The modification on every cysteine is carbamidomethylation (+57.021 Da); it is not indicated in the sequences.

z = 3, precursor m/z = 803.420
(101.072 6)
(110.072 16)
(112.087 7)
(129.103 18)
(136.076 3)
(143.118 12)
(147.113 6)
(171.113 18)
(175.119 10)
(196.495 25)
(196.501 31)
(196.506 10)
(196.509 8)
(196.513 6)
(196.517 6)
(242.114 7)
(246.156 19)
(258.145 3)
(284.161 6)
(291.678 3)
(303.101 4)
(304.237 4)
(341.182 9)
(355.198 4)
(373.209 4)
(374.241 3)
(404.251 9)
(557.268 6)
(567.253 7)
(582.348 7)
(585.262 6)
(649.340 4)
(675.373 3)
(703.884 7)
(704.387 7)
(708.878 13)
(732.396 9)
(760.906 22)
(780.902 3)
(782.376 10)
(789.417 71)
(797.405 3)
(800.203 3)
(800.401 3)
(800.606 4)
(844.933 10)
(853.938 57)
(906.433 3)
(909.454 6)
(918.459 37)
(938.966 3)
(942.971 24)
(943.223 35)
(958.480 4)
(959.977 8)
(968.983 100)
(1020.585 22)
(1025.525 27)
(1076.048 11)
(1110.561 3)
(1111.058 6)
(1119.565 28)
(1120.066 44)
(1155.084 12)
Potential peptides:
1. VASTLTEEGGGGGGGGGSVAPKPPRGR: 99%
Elemental formula: C99H166N34O36; Matched intensity: 63%; From protein: Zinc finger protein 384 (ZNF384, Q8TF68); Residues: 168-194; Taxon: Homo sapiens
Peaks accounted for: y1 (175.119), y5 (582.348), y5^2+ (291.678), y7^2+ (404.251), y15^2+ (675.373), y16^2+ (703.884), y17^2+ (732.396), y18^2+ (760.906), y19^2+ (789.417), y20^2+ (853.938), y21^2+ (918.459), y22^2+ (968.983), y23^2+ (1025.525), y24^2+ (1076.048), y25^2+ (1119.565), y26^2+ (1155.084), b2 (171.113), b3 (258.145), y19-NH3^2+ (780.902), y20-H2O^2+ (844.933), y21-H2O^2+ (909.454), y22-H2O^2+ (959.977), y25-H2O^2+ (1110.561), y25-NH3^2+ (1111.058), b4-H2O (341.182), a2 (143.118), precursor-H2O^3+ (797.405), internal SVAP (355.198), internal ASTL (373.209), imm R-NH3 (112.087), y16^2+ iso1 (704.387), y25^2+ iso1 (1120.066)

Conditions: Organism(s): Homo sapiens. Cleavage enzyme: trypsin. Dissociation method: HCD.